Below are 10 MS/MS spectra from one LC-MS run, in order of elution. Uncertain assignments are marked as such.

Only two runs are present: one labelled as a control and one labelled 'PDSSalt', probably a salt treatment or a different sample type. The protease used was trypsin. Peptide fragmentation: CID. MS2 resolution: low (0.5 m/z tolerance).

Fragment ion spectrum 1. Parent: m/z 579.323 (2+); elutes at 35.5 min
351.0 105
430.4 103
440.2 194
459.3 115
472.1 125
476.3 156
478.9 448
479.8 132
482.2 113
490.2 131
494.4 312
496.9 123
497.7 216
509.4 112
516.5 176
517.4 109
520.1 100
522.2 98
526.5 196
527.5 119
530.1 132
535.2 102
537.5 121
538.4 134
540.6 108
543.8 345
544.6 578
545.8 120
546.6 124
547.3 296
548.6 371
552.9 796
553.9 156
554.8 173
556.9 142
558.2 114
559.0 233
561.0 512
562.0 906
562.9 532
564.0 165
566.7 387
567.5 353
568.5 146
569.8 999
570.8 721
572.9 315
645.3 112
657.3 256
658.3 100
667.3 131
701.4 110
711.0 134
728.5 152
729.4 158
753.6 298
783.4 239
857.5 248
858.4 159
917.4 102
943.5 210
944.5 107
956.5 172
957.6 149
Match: SIVEAYPHIK with an M+1 precursor [near certain]
Modified residues: none
Molecular formula: C54H85N13O15
Explained intensity: 21%
Bonds covered: 5 of 9
Neutral mass: 1156.631 Da (M+1 peak)
Annotated peaks:
  494.4 y4
  657.3 y5
  728.5 y6
  857.5 y7
  956.5 y8
  478.9 y8²⁺
  476.3 y4-H2O
  482.2 b5-H2O
  645.3 b6-H2O
  569.8 precursor-H2O²⁺
  658.3 y5 isotope
  858.4 y7 isotope

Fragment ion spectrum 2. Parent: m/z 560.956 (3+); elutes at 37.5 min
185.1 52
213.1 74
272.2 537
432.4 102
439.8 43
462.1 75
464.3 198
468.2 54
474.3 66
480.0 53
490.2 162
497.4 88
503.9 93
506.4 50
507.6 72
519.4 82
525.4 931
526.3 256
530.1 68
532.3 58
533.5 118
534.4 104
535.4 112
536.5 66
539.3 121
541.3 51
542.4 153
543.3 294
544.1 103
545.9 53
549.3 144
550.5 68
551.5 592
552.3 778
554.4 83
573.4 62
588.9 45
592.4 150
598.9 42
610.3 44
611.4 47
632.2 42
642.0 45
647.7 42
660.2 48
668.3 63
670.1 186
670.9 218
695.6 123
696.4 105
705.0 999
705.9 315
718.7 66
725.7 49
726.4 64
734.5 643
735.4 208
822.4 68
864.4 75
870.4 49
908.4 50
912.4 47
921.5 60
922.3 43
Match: IVQGVLMEAHQSDPR with an M+1 precursor [near certain]
Modified residues: none
Molecular formula: C71H118N22O23S
Explained intensity: 31%
Bonds covered: 8 of 14
Neutral mass: 1679.846 Da (M+1 peak)
Annotated peaks:
  272.2 y2
  474.3 y4
  642.0 y11²⁺
  670.1 y12²⁺
  734.5 y13²⁺
  490.2 y13³⁺
  213.1 b2
  497.4 b5
  610.3 b6
  870.4 b8
  705.0 b13²⁺
  592.4 y10²⁺ or b6-H2O

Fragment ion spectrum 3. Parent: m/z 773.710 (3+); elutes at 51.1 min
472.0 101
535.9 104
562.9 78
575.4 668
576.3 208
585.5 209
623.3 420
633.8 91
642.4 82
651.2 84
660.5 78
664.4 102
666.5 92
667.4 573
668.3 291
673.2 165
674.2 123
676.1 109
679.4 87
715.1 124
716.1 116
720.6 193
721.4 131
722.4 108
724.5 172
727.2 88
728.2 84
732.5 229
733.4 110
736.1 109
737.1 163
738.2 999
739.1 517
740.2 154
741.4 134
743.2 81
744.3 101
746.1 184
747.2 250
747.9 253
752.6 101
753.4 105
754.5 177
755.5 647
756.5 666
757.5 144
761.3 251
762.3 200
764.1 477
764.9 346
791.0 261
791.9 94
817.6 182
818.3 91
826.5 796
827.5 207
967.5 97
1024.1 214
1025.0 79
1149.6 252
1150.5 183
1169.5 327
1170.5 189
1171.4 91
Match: DHQTLSMQEVPENAAPGQLPR with an M+1 precursor [very likely]
Modified residues: none
Molecular formula: C97H156N30O34S
Explained intensity: 47%
Bonds covered: 9 of 20
Neutral mass: 2318.108 Da (M+1 peak)
Annotated peaks:
  667.4 y6
  738.2 y7
  1149.6 y11
  575.4 y11²⁺
  753.4 y14²⁺
  535.9 b9²⁺
  1169.5 b10
  585.5 b10²⁺
  633.8 b11²⁺
  755.5 b13²⁺
  791.0 b14²⁺
  826.5 b15²⁺
  967.5 b18²⁺
  1024.1 b19²⁺
  664.4 b6-H2O
  668.3 y6 isotope
  739.1 y7 isotope
  1150.5 y11 isotope
  1170.5 b10 isotope

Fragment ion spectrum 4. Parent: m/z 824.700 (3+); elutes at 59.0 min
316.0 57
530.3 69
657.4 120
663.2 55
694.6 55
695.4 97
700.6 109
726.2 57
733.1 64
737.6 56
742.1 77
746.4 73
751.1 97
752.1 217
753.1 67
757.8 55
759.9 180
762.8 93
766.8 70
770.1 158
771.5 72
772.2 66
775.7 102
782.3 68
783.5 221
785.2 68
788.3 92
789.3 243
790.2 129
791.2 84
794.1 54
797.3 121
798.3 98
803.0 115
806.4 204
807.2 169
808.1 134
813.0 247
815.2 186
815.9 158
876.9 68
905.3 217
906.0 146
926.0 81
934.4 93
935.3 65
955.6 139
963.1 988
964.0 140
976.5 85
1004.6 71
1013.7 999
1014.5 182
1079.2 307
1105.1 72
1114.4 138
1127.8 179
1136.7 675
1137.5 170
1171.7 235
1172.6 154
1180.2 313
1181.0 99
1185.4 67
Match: ISDMTN[Deamidated]GDVAANSYHLYEEDVK [very likely]
Modified residues: deamidation on N6
Molecular formula: C105H158N26O41S
Explained intensity: 45%
Bonds covered: 11 of 21
Neutral mass: 2471.078 Da
Annotated peaks:
  782.3 y6
  770.1 y13²⁺
  876.9 y15²⁺
  905.3 y16²⁺
  963.1 y17²⁺
  1013.7 y18²⁺
  1079.2 y19²⁺
  1136.7 y20²⁺
  1180.2 y21²⁺
  316.0 b3
  663.2 b6
  934.4 b9
  789.3 b15²⁺
  1114.4 b20²⁺
  1004.6 y18-H2O²⁺
  1105.1 b20-H2O²⁺
  935.3 b9 isotope

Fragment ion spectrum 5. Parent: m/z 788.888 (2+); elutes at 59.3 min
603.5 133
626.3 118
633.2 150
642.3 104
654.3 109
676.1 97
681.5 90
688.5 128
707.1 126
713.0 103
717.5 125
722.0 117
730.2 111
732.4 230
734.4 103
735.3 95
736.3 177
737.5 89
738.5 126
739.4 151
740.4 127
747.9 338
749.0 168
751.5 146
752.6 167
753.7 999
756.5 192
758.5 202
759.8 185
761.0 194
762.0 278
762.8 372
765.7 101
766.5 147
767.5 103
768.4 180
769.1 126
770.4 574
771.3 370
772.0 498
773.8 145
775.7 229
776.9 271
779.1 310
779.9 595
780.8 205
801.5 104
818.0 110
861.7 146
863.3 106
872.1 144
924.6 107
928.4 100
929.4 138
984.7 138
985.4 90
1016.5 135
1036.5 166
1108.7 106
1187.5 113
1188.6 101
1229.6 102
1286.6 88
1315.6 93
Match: C[Carbamidomethyl]EVEEQLQNVLSK with an M+1 precursor [likely]
Neutral mass: 1575.761 Da (M+1 peak)
Annotated peaks:
  688.5 y6
  801.5 y7
  929.4 y8
  1187.5 y10
  1286.6 y11
  1016.5 b8
  1229.6 b10
  779.1 precursor-H2O²⁺
  1188.6 y10 isotope

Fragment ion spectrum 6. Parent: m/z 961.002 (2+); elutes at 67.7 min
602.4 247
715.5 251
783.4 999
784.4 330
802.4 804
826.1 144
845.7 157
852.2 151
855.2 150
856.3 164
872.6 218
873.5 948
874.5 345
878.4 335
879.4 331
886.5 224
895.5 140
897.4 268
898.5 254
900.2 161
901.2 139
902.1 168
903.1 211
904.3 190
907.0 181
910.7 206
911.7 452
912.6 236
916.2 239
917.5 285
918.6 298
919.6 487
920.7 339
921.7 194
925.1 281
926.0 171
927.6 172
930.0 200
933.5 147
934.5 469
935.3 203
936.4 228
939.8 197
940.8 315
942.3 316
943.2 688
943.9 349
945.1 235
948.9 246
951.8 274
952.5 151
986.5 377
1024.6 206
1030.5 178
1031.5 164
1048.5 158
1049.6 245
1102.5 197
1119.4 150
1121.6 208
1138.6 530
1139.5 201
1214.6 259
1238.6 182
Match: LSYTNQDLIASLNLNNK [very likely]
Modified residues: none
Molecular formula: C83H137N23O29
Explained intensity: 21%
Bonds covered: 6 of 16
Neutral mass: 1919.989 Da
Annotated peaks:
  602.4 y5
  715.5 y6
  802.4 y7
  873.5 y8
  986.5 y9
  1214.6 y11
  1048.5 b9
  1030.5 b9-H2O
  1102.5 b10-NH3
  874.5 y8 isotope

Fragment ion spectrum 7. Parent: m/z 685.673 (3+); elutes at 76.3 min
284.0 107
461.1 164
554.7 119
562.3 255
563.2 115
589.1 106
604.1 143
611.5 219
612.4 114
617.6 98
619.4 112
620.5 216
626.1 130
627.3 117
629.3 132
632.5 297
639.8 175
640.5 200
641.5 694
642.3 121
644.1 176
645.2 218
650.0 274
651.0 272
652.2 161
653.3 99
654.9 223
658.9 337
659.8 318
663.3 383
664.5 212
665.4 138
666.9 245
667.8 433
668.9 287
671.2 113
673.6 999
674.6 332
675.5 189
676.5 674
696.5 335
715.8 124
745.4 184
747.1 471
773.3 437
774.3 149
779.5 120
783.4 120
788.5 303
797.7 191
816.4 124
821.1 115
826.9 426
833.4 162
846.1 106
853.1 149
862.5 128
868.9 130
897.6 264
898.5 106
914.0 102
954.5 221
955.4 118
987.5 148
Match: HYDPLFPFGFGLTTEANK with an M+1 precursor [very likely]
Modified residues: none
Molecular formula: C98H136N22O27
Explained intensity: 33%
Bonds covered: 9 of 17
Neutral mass: 2053.997 Da (M+1 peak)
Annotated peaks:
  461.1 y4
  562.3 y5
  663.3 y6
  833.4 y8
  641.5 y12²⁺
  626.1 b5
  773.3 b6
  611.5 b10²⁺
  639.8 b11²⁺
  696.5 b12²⁺
  747.1 b13²⁺
  797.7 b14²⁺
  897.6 b16²⁺
  954.5 b17²⁺
  816.4 y8-NH3
  788.5 b14-H2O²⁺
  563.2 y5 isotope
  774.3 b6 isotope

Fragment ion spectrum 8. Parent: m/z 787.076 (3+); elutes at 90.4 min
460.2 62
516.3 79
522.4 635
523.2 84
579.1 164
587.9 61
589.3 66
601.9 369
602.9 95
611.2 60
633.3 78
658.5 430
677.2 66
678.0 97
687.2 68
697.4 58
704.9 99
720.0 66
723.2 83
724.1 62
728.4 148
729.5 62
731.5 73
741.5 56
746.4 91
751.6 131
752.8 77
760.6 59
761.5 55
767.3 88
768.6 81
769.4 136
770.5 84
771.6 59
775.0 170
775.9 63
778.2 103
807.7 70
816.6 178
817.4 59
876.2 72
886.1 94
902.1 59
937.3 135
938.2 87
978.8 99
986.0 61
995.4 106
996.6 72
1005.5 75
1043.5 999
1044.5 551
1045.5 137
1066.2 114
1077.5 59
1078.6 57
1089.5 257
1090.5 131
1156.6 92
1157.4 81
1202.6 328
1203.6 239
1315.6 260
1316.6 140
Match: VNAVNLDFSEILPEEVEAELK with an M+1 precursor [very likely]
Modified residues: none
Molecular formula: C105H168N24O37
Explained intensity: 54%
Bonds covered: 6 of 20
Neutral mass: 2358.206 Da (M+1 peak)
Annotated peaks:
  460.2 y4
  589.3 y5
  1043.5 y9
  522.4 y9²⁺
  1156.6 y10
  579.1 y10²⁺
  611.2 b6
  1089.5 b10
  1202.6 b11
  601.9 b11²⁺
  1315.6 b12
  658.5 b12²⁺
  1044.5 y9 isotope
  1090.5 b10 isotope
  1157.4 y10 isotope
  1203.6 b11 isotope
  1316.6 b12 isotope

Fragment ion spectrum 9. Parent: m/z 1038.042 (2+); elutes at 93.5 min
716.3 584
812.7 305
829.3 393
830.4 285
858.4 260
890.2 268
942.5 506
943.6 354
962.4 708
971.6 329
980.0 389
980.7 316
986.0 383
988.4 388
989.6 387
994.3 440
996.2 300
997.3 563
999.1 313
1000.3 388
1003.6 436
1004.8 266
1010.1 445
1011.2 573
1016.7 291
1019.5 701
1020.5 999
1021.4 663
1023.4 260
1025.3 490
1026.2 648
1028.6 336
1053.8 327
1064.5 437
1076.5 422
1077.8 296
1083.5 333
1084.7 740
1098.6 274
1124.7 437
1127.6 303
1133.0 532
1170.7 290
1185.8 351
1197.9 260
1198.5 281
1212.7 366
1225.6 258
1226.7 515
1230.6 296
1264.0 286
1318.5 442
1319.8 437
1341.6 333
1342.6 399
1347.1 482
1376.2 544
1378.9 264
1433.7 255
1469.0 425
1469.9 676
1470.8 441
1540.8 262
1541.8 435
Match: LGVYTAQDYTDIVEFLVK with an M+1 precursor [likely]
Neutral mass: 2074.069 Da (M+1 peak)
Annotated peaks:
  962.4 y8
  1226.7 y10
  1341.6 y11
  1469.9 y12
  1540.8 y13
  1028.6 precursor-H2O²⁺
  1470.8 y12 isotope

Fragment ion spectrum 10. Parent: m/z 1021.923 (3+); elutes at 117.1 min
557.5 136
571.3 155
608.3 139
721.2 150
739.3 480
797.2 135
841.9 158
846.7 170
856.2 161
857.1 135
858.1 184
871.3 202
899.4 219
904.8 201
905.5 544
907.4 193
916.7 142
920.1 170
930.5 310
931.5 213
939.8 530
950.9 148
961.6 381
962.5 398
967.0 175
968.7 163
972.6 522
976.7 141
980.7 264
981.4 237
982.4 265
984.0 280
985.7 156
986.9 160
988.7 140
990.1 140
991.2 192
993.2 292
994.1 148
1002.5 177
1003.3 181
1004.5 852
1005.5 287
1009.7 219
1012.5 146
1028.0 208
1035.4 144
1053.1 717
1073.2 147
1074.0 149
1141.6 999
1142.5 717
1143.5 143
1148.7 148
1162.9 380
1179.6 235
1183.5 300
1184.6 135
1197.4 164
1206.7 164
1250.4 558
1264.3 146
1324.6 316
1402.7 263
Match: unidentified
Neutral mass: 3062.747 Da